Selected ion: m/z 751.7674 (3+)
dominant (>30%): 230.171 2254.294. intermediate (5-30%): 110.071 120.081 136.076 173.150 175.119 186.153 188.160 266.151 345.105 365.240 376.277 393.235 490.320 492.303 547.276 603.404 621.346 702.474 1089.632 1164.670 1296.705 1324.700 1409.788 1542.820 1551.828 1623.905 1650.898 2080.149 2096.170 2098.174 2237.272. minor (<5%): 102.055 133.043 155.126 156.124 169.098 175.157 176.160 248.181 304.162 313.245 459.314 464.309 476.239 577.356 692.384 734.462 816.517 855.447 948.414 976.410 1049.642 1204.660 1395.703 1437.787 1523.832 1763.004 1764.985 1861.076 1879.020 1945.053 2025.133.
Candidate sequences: {"(+229.16)-YVEAK(+229.16)DC(+57.02)LNVLNK(+229.16)": "99%"}
Mods: a TMT 6/10/11-plex tag on the N-terminus, a TMT 6/10/11-plex tag on K5, carbamidomethylation on C7 and a TMT 6/10/11-plex tag on K13
Elemental formula: C92[13C]12H172N21[15N]3O28S
Mass error: -0.2 ppm
Share of listed intensity explained: 58%
Backbone bonds with an ion: 12 of 12
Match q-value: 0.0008
Protein match: Prefoldin subunit 5 (PFDN5, Q99471)
Protein positions: 43-55
Protein's organism: Homo sapiens
Measured neutral mass: 2252.280 Da
Peak identities: 102.055 (imm. E); 133.043 (imm. C(cam)); 136.076 (imm. Y); 230.171 (cleaved tag); 365.240 (a1); 376.277 (y1); 393.235 (b1); 464.309 (a2); 490.320 (y2); 492.303 (b2); 603.404 (y3); 621.346 (b3); 692.384 (b4); 702.474 (y4); 816.517 (y5); 1049.642 (b5); 1089.632 (y7); 1164.670 (b6); 1204.660 (y8); 1296.705 (a7); 1324.700 (b7); 1409.788 (a8); 1437.787 (b8); 1523.832 (a9); 1551.828 (b9); 1650.898 (b10); 1861.076 (y12)

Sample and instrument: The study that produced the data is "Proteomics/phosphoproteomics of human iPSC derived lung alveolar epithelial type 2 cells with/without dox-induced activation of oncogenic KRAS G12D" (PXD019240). The sample derives from Homo sapiens. Conditions of this sample: strain: iPSC line with NKX2-1 GFP and SFTPC tdTomato reporters; material: iPSC-derived alveolar epithelial type 2 cells; genotype: doxycycline-inducible KRAS G12D in AAVS1; extract: whole proteome; tmt mix: doxycycline vs vehicle. The digesting enzyme was trypsin. Source instrument: Q Exactive HF-X. Fragment peaks have been charge-reduced to 1+ wherever their charge could be determined.